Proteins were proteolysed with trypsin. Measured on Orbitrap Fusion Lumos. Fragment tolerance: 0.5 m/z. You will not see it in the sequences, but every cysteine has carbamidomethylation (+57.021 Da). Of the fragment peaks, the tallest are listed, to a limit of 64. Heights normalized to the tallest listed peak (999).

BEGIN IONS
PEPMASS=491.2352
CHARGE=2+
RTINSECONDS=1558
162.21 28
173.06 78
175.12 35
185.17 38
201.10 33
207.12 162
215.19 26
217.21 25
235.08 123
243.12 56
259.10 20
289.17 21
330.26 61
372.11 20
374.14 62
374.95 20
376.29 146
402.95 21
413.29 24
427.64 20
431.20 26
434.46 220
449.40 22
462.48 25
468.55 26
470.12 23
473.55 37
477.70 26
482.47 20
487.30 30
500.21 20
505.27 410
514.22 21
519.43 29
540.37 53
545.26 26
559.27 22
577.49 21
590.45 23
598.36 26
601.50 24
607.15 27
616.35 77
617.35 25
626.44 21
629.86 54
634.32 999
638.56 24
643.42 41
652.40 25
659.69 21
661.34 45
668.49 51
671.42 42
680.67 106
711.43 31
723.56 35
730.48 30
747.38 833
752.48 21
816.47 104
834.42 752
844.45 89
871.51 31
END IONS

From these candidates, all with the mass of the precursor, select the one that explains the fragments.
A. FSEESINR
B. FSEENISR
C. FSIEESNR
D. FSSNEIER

FSIEESNR (C).

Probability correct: 99%
Peaks accounted for: 175.12: y1 | 289.17: y2 | 376.29: y3 | 505.27: y4 | 634.32: y5 | 747.38: y6 | 834.42: y7 | 235.08: b2 | 487.30: y4-H2O | 616.35: y5-H2O | 816.47: y7-H2O | 217.21: b2-H2O | 330.26: b3-H2O | 207.12: a2